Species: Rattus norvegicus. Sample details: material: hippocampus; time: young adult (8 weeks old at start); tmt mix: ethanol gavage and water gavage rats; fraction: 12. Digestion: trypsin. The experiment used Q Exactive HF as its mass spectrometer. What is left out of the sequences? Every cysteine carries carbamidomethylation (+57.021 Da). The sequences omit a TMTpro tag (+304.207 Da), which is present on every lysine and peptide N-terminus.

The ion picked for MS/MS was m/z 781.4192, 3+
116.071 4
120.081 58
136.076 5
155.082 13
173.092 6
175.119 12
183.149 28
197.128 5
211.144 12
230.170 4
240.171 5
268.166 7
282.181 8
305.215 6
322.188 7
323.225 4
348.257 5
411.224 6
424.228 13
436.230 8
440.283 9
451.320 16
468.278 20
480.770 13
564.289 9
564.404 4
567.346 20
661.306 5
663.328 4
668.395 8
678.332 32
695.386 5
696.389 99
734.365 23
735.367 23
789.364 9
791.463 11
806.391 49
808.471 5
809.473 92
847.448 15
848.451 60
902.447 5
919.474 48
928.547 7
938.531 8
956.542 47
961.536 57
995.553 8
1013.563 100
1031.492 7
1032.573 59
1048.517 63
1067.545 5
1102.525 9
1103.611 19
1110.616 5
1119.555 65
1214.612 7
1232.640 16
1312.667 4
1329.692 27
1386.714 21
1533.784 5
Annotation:
- imm. F, 120.081
- imm. Y, 136.076
- internal GP, 155.082
- y1, 175.119
- internal PL-CO, 183.149
- internal PL, 211.144
- internal GPL, 268.166
- internal PLA, 282.181
- cleaved tag, 305.215
- y2, 322.188
- internal PLAE, 411.224
- y3, 436.230
- a1, 440.283
- b1, 468.278
- y4, 564.289
- b2, 567.346
- y5-NH3, 661.306
- a3, 668.395
- y5, 678.332
- b3, 696.389
- y6-NH3, 789.364
- b4-H2O, 791.463
- y6, 806.391
- b4, 809.473
- y7-NH3, 902.447
- y7, 919.474
- a5, 928.547
- b5-H2O, 938.531
- b5, 956.542
- b6-H2O, 995.553
- b6, 1013.563
- y8-NH3, 1031.492
- y8, 1048.517
- y9-NH3, 1102.525
- b7, 1110.616
- y9, 1119.555
- y10, 1232.640
- y11-NH3, 1312.667
- y11, 1329.692
- y12, 1386.714
- y13, 1533.784
Hits:
1. YVEIFGPLAELQNQNFR: 99%
Mods: only the fixed ones | Molecular formula: C102[13C]7H165N25[15N]2O30 | Precursor mass error: -1.4 ppm | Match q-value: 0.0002 | From protein: Sterile alpha motif domain containing 9 (Samd9, A0A0G2JVW6) | Position in protein: 1308-1324 | Taxon: Rattus norvegicus